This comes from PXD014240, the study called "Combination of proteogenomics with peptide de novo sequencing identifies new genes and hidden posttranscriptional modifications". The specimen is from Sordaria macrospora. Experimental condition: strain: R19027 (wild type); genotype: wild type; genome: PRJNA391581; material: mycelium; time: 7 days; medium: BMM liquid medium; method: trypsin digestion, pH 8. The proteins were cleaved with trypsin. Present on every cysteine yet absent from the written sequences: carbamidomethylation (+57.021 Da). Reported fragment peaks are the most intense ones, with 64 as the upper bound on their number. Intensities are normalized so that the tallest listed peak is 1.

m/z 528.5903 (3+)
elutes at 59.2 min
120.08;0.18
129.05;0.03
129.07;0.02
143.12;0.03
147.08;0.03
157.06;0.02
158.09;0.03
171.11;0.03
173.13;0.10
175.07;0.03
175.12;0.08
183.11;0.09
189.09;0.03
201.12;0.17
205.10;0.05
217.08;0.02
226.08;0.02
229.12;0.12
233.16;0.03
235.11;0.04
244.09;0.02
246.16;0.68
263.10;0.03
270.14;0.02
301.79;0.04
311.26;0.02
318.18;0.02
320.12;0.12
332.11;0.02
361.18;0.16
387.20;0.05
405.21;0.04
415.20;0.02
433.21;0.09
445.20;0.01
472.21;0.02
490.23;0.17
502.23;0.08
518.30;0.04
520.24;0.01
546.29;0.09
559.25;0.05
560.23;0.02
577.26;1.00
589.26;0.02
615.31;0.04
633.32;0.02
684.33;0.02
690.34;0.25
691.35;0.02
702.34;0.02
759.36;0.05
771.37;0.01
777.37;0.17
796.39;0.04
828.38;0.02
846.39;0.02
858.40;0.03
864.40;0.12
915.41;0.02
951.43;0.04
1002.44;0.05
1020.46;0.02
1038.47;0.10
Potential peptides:
#1 LDFGLSSSSLSEDAR, 99%
Modifications: none; Molecular formula: C66H106N18O27; Precursor error: +1.0 ppm; Explained intensity: 85%; Bond coverage: 12 of 14; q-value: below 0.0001; Source protein: Glucose-6-phosphate 1-epimerase (SMACR_04833, A0A8S8ZRA4); Protein positions: 152-166; Protein's organism: Sordaria macrospora; Precursor neutral mass: 1582.749 Da
Matched peaks:
- 120.08: imm. F
- 143.12: int. GL-28
- 147.08: int. SS-28
- 157.06: int. SS-18
- 158.09: y1-17
- 171.11: int. GL
- 175.07: int. SS
- 175.12: y1
- 189.09: int. SE-28
- 201.12: a2
- 205.10: int. FG
- 217.08: int. SE
- 229.12: b2
- 235.11: int. DF-28
- 246.16: y2
- 263.10: int. DF
- 318.18: int. FGL
- 320.12: int. DFG
- 332.11: int. SED
- 361.18: y3
- 405.21: a4
- 415.20: b4-18
- 433.21: b4
- 472.21: y4-18
- 490.23: y4
- 518.30: a5
- 546.29: b5
- 559.25: y5-18
- 560.23: y5-17
- 577.26: y5
- 615.31: b6-18
- 633.32: b6
- 690.34: y6
- 702.34: b7-18
- 759.36: y7-18
- 777.37: y7
- 846.39: y8-18
- 864.40: y8
- 951.43: y9
- 1020.46: y10-18
- 1038.47: y10